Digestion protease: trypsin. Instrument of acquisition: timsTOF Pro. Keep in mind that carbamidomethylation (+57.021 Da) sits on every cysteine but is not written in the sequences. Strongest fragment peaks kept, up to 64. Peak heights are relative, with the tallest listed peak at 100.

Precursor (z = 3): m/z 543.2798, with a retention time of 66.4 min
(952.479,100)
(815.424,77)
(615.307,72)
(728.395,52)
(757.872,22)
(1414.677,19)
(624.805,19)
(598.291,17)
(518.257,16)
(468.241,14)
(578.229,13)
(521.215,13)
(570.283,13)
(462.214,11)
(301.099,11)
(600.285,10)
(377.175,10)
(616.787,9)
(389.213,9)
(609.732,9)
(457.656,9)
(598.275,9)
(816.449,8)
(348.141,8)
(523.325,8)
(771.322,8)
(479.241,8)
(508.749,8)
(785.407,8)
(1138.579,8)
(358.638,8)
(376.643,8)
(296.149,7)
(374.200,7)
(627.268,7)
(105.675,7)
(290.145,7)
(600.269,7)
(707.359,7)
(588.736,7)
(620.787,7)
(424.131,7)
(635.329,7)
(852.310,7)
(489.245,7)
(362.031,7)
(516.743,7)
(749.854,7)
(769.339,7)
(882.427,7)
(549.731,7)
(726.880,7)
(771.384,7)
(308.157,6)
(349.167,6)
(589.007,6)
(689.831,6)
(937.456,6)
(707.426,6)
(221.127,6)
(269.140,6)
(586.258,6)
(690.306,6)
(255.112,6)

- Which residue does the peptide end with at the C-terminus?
  R, arginine.

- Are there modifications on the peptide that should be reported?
  No reportable modification.

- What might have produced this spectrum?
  {"LTFQWHSLPEVDR": 0.99}

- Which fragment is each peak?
  290.145 y2, 308.157 y5++, 389.213 y3, 462.214 int. FQW, 468.241 y8-NH3++, 518.257 y4, 598.291 y5-NH3, 615.307 y5, 624.805 y10-H2O++, 707.359 y11++, 728.395 y6, 757.872 y12++, 815.424 y7, 882.427 b7-H2O, 952.479 y8, 1138.579 y9

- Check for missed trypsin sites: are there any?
  Missed cleavages: none.

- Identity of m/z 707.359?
  Ion: y11++. m/z: 707.359. Corresponds to the last 11 residues (FQWHSLPEVDR), charge 2+.

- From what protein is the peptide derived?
  Polypeptide N-acetylgalactosaminyltransferase (LOC110496653, A0A8C7VGR5, Oncorhynchus mykiss), residues 290 to 302 (other genes whose proteins hold it: 3).